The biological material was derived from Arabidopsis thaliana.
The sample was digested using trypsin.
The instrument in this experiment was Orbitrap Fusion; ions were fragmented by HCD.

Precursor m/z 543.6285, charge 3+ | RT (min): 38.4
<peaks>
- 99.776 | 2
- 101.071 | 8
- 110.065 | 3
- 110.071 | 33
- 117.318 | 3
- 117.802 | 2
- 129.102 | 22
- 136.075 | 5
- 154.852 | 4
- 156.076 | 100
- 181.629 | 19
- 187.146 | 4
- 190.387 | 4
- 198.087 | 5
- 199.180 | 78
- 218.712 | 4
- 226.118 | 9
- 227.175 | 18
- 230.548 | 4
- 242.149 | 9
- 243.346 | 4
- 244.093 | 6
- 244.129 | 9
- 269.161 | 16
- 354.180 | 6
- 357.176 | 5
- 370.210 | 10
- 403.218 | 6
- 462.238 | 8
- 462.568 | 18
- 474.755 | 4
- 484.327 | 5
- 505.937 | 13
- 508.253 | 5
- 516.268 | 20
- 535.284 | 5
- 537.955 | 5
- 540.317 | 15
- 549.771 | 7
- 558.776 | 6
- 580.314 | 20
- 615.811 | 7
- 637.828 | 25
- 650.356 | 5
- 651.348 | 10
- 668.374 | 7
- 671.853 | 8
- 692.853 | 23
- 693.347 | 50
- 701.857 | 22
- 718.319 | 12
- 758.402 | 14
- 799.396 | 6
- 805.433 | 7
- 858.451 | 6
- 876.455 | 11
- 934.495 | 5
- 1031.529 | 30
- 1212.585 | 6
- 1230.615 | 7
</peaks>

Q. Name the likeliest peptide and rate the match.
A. LLQDKPEHQGLTLH
P(correct): 0.99
Other candidates: none close

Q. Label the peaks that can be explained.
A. Q immonium = 101.071, H immonium = 110.071, y1 = 156.076, a2 = 199.180, b2 = 227.175, y4++ = 242.149, internal QD = 244.093, internal DK = 244.129, y2 = 269.161, internal LQD = 357.176, y3 = 370.210, y7++ = 403.218, y13+++ = 505.937, y9++ = 516.268, precursor-NH3+++ = 537.955, y5 = 540.317, y10++ = 580.314, y11++ = 637.828, y6-H2O = 650.356, y6-NH3 = 651.348, y6 = 668.374, b12-H2O++ = 671.853, y12-H2O++ = 692.853, y12-NH3++ = 693.347, y12++ = 701.857, y13++ = 758.402, y7 = 805.433, y9 = 1031.529